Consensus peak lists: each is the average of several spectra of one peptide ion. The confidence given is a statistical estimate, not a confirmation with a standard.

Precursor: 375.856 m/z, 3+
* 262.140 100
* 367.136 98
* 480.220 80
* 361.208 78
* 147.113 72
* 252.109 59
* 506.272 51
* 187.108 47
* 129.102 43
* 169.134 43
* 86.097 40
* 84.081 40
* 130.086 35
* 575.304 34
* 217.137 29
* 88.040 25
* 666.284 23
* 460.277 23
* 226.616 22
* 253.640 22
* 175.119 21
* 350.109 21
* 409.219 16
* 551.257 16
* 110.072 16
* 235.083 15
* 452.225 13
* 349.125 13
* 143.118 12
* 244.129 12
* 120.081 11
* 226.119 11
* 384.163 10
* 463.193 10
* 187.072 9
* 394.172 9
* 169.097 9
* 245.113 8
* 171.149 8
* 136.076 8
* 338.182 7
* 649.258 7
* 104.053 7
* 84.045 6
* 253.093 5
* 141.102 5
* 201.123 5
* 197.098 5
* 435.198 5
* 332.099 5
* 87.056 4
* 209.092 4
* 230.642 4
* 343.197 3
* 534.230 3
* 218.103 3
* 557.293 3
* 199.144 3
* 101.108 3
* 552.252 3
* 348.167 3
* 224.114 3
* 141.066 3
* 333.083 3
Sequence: NHDIADVVDK (0.99)
Modified residues: none
Molecular formula: C47H76N14O18
Monoisotopic mass: 1124.5462 Da
Matched intensity: 71%
Backbone bonds with an ion: 8 of 9
Organism: Escherichia coli
Residues the ladder does not order: N1-H2
Peak labels:
m/z 147.113: y1
m/z 262.140: y2
m/z 361.208: y3
m/z 460.277: y4
m/z 230.642: y4(2+)
m/z 575.304: y5
m/z 252.109: b2
m/z 367.136: b3
m/z 480.220: b4
m/z 551.257: b5
m/z 666.284: b6
m/z 129.102: y1-18
m/z 130.086: y1-17
m/z 244.129: y2-18
m/z 245.113: y2-17
m/z 343.197: y3-18
m/z 557.293: y5-18
m/z 235.083: b2-17
m/z 349.125: b3-18
m/z 350.109: b3-17
m/z 463.193: b4-17
m/z 534.230: b5-17
m/z 649.258: b6-17
m/z 87.056: a1
m/z 224.114: a2
m/z 452.225: a4
m/z 171.149: VV-28 internal
m/z 187.072: AD internal
m/z 199.144: VV internal
m/z 253.093: HD internal
m/z 84.081: immonium K-17
m/z 86.097: immonium L/I
m/z 88.040: immonium D
m/z 101.108: immonium K
m/z 110.072: immonium H
m/z 552.252: b5 13C

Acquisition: The sample is from Escherichia coli. Tandem mass spectra were obtained by HCD.